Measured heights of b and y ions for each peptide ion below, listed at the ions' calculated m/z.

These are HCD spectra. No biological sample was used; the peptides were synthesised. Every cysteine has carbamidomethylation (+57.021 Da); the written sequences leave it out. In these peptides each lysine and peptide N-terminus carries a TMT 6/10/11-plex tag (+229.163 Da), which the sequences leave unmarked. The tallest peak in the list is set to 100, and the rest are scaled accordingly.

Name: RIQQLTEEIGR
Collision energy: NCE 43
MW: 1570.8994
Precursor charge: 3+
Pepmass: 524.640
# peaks
175.119 | 100% (y1)
345.224 | 84% (y3)
704.357 | 57% (y6)
549.827 | 55% (b7²⁺)
474.267 | 54% (y4)
378.240 | 51% (b4²⁺)
603.310 | 44% (y5)
499.355 | 39% (b2)
193.639 | 37% (b1²⁺)
232.140 | 36% (y2)
614.348 | 33% (b8²⁺)
485.306 | 31% (b6²⁺)
314.211 | 30% (b3²⁺)
434.782 | 23% (b5²⁺)
817.441 | 20% (y7)
627.414 | 18% (b3)
386.271 | 15% (b1)
755.473 | 9% (b4)
250.181 | 6% (b2²⁺)
699.401 | 6% (b10²⁺)
945.500 | 6% (y8)
1073.559 | 4% (y9)
1098.647 | 4% (b7)
868.557 | 2% (b5)
969.604 | 2% (b6)
1186.643 | 2% (y10)
1227.689 | 2% (b8)

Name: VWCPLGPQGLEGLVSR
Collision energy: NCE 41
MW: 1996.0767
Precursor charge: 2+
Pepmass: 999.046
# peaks
329.239 | 100% (b1)
1322.743 | 52% (y13)
675.349 | 44% (b3)
531.325 | 41% (y5)
515.318 | 37% (b2)
1112.606 | 27% (y11)
175.119 | 23% (y1)
885.485 | 22% (b5)
942.507 | 22% (b6)
1668.853 | 21% (y15)
1055.584 | 19% (y10)
1482.773 | 15% (y14)
830.473 | 14% (y8)
1225.690 | 10% (y12)
262.151 | 7% (y2)
660.367 | 7% (y6)
772.401 | 5% (b4)
361.219 | 4% (y3)
474.303 | 2% (y4)
773.452 | 2% (y7)
958.532 | 2% (y9)
1167.618 | 2% (b8)

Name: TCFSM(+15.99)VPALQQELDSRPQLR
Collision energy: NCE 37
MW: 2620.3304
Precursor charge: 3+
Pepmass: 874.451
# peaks
378.727 | 100% (y6²⁺)
175.119 | 35% (y1)
513.314 | 31% (y4)
756.448 | 24% (y6)
825.950 | 24% (y14²⁺)
331.218 | 14% (b1)
725.349 | 14% (b4)
491.249 | 12% (b2)
872.384 | 12% (b5)
971.453 | 12% (b6)
638.317 | 10% (b3)
492.783 | 8% (y8²⁺)
288.203 | 4% (y2)
685.363 | 4% (y11²⁺)
741.905 | 4% (y12²⁺)
436.241 | 2% (y7²⁺)
621.333 | 2% (y10²⁺)
984.559 | 2% (y8)
1113.601 | 2% (y9)
1139.543 | 2% (b8)
1224.117 | 2% (b19²⁺)
1252.627 | 2% (b9)
1650.892 | 2% (y14)

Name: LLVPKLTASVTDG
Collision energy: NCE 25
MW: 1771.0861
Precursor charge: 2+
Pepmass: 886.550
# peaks
849.034 | 100% (b12²⁺)
555.407 | 45% (b3)
740.997 | 43% (b10²⁺)
791.521 | 32% (b11²⁺)
1217.694 | 25% (y10)
647.947 | 16% (b8²⁺)
691.463 | 15% (b9²⁺)
456.338 | 14% (b2)
343.254 | 13% (b1)
612.428 | 9% (b7²⁺)
561.904 | 8% (b6²⁺)
1316.762 | 5% (y11)
1429.846 | 5% (y12)
292.114 | 2% (y3)
1122.802 | 1% (b6)
1223.849 | 1% (b7)

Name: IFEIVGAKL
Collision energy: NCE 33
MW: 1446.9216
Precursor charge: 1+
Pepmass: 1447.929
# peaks
732.449 | 100% (b4)
831.518 | 96% (b5)
617.418 | 91% (y4)
619.365 | 88% (b3)
1316.834 | 70% (b8)
716.487 | 55% (y5)
959.576 | 50% (b7)
888.539 | 45% (b6)
489.360 | 43% (y2)
1105.682 | 34% (y8)
829.571 | 28% (y6)
560.397 | 24% (y3)
343.254 | 21% (b1)
490.323 | 17% (b2)
958.613 | 16% (y7)

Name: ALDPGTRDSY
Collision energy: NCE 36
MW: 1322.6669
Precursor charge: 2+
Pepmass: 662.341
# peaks
795.363 | 100% (y7)
529.318 | 97% (b3)
301.207 | 9% (b1)
414.291 | 7% (b2)
683.393 | 4% (b5)
182.081 | 2% (y1)
571.804 | 2% (b9²⁺)
784.440 | 2% (b6)
269.113 | 1% (y2)

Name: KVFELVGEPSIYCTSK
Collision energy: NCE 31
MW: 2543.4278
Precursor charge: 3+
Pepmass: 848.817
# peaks
680.916 | 100% (b8²⁺)
1184.618 | 50% (y8)
887.449 | 47% (y5)
587.884 | 42% (b6²⁺)
592.813 | 37% (y8²⁺)
1360.824 | 34% (b8)
538.349 | 32% (b5²⁺)
724.386 | 30% (y4)
616.394 | 23% (b7²⁺)
772.958 | 23% (b10²⁺)
481.807 | 18% (b4²⁺)
564.355 | 18% (y3)
1370.682 | 17% (y10)
829.500 | 12% (b11²⁺)
463.308 | 11% (y2)
1174.760 | 11% (b6)
729.442 | 10% (b9²⁺)
1087.566 | 10% (y7)
1075.692 | 9% (b5)
911.032 | 8% (b12²⁺)
1000.534 | 8% (y6)
376.276 | 7% (y1)
962.608 | 6% (b4)
1231.781 | 6% (b7)
417.286 | 3% (b3²⁺)
991.047 | 3% (b13²⁺)
1313.661 | 3% (y9)
1469.751 | 3% (y11)
362.697 | 2% (y4²⁺)
444.228 | 2% (y5²⁺)
1544.909 | 2% (b10)
1657.993 | 2% (b11)
343.752 | 1% (b2²⁺)
657.334 | 1% (y9²⁺)
686.497 | 1% (b2)
1041.571 | 1% (b14²⁺)
1582.835 | 1% (y12)

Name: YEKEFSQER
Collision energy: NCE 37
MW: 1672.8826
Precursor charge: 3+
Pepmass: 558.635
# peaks
175.119 | 100% (y1)
750.393 | 55% (b8²⁺)
504.792 | 48% (b4²⁺)
578.326 | 32% (b5²⁺)
621.842 | 29% (b6²⁺)
685.871 | 29% (b7²⁺)
666.321 | 19% (y5)
576.814 | 16% (y7²⁺)
641.335 | 16% (y8²⁺)
522.276 | 13% (b2)
393.234 | 10% (b1)
440.271 | 10% (b3²⁺)
795.363 | 10% (y6)
519.252 | 6% (y4)

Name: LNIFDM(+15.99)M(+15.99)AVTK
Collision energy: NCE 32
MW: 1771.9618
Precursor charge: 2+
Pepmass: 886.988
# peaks
832.477 | 100% (b5)
477.323 | 55% (y2)
376.276 | 50% (y1)
457.297 | 50% (b2)
570.381 | 50% (b3)
343.254 | 45% (b1)
717.450 | 30% (b4)
647.429 | 25% (y4)
576.392 | 20% (y3)
794.464 | 10% (y5)
941.500 | 10% (y6)
979.512 | 5% (b6)
1203.595 | 5% (y8)

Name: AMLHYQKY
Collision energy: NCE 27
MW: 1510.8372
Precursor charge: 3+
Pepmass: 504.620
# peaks
545.332 | 100% (b3)
341.699 | 92% (b4²⁺)
667.398 | 86% (y3)
830.461 | 80% (y4)
539.339 | 75% (y2)
682.391 | 59% (b4)
487.260 | 35% (b6²⁺)
423.231 | 31% (b5²⁺)
415.734 | 16% (y4²⁺)
432.248 | 16% (b2)
484.264 | 12% (y5²⁺)
182.081 | 8% (y1)
665.889 | 4% (b7²⁺)
845.454 | 4% (b5)
967.520 | 4% (y5)
334.202 | 2% (y3²⁺)

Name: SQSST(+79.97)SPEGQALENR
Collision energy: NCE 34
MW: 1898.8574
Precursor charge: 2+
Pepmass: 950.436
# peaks
1100.533 | 100% (y10)
1013.501 | 68% (y9)
289.162 | 64% (y2)
787.406 | 49% (y7)
445.261 | 45% (b2)
532.293 | 38% (b3)
317.202 | 33% (b1)
175.119 | 31% (y1)
619.325 | 24% (b4)
602.326 | 20% (y5)
531.289 | 14% (y4)
418.204 | 13% (y3)
916.448 | 7% (y8)
1298.546 | 7% (b10)

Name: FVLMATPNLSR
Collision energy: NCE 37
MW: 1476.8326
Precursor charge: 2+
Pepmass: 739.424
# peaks
377.239 | 100% (b1)
175.119 | 90% (y1)
476.307 | 68% (b2)
1002.540 | 62% (y9)
1101.609 | 57% (y10)
791.469 | 51% (b5)
892.516 | 50% (b6)
589.391 | 49% (b3)
720.432 | 42% (b4)
889.456 | 39% (y8)
758.416 | 31% (y7)
586.331 | 25% (y5)
1103.612 | 16% (b8)
687.378 | 13% (y6)
262.151 | 6% (y2)
375.235 | 6% (y3)